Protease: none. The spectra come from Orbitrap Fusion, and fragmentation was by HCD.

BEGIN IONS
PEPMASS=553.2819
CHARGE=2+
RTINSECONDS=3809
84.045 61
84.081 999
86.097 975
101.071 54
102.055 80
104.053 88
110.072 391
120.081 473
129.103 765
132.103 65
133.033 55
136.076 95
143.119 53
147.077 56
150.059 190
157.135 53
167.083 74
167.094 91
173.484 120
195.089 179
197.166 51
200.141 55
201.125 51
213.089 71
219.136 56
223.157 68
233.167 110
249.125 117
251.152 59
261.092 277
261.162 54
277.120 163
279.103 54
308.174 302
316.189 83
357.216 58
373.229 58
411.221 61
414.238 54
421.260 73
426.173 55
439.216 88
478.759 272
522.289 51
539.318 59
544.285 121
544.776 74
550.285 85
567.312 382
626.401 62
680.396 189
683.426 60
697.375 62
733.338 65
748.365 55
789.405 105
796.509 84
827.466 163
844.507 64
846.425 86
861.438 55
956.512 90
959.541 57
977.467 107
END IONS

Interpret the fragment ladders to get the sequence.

The precursor at m/z 553.2819 with charge 2+ has a neutral mass of 1104.549 Da.

The y ladder begins at 19.018 (water plus a proton) and is read from the C-terminus:
y1 150.059: +131.041 = M
y2 279.103: +129.044 = E
y3 426.173: +147.070 = F
y ion 733.338: +307.165 = a gap, not read here
y ion 846.425: +113.087 = L/I
y ion 977.467: +131.042 = M
Beyond the last y ion, up to the whole peptide (MH+): 128.09 = K

Start at 1.007 (a proton) and follow the b series from the N-terminus:
b ion 373.229: +372.222 = a gap, not read here
b ion 567.312: +194.083 = maybe G + H; order not shown
b ion 680.396: +113.084 = L/I
b ion 827.466: +147.070 = F
b ion 956.512: +129.046 = E
Last b ion to MH+ minus water: 131.03 = M

So far the sequence reads KML{194.083}LFEM, with masses in place of the unread parts. Any L could be I.

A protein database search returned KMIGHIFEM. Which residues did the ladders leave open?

GH weighs 194.080, for the gap of 194.083.
Peptide mass: 1104.546 Da (calculated).

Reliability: 0.99
Identified fragments: {"imm(K-NH3)": 84.081, "imm(L/I)": 86.097, "imm(F)": 120.081, "imm(H)": 110.072, "b5": 567.312, "internal IGH": 308.174, "y2-H2O": 261.092, "b8^2+": 478.759, "y1": 150.059, "b6": 680.396, "internal GH": 195.089, "b7": 827.466, "internal FE": 277.120, "internal FE-CO": 249.125, "internal IF-CO": 233.167, "y8": 977.467, "internal GH-CO": 167.094, "b8": 956.512, "imm(M)": 104.053, "internal MIGH": 439.216, "y7": 846.425, "b5-NH3": 550.285, "imm(E)": 102.055, "prec-NH3^2+": 544.776, "internal IGHI": 421.260, "internal HI-CO": 223.157, "y6": 733.338, "imm(E-H2O)": 84.045, "a5": 539.318, "internal HI": 251.152, "b3": 373.229, "y3": 426.173, "b7^2+": 414.238, "internal IF": 261.162, "y2": 279.103}